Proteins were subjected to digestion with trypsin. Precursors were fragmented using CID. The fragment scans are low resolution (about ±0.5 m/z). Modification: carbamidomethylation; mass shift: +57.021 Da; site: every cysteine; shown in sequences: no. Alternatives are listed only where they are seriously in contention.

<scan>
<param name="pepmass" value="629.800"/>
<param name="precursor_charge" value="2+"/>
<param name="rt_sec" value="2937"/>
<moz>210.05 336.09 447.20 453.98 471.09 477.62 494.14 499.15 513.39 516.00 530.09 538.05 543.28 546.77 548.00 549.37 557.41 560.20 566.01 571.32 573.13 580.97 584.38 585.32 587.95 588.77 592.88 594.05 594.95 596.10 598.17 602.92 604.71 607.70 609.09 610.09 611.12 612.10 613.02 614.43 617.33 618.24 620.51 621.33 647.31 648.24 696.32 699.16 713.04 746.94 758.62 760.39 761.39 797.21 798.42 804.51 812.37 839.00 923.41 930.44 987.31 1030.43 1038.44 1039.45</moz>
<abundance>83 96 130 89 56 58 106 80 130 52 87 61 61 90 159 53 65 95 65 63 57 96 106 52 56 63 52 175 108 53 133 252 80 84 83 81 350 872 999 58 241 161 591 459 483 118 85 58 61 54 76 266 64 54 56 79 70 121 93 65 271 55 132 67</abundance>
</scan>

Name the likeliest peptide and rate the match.
GYDYLSINDAK
Probability: 99%

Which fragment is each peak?
447.20: y4; 560.20: y5; 647.31: y6; 760.39: y7; 923.41: y8; 1038.44: y9; 336.09: b3; 499.15: b4; 612.10: b5; 699.16: b6; 812.37: b7; 543.28: y5-NH3; 471.09: a4; 620.51: precursor-H2O++; 648.24: y6 13C; 761.39: y7 13C; 1039.45: y9 13C

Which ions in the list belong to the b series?
b3, b4, b5, b6 and b7.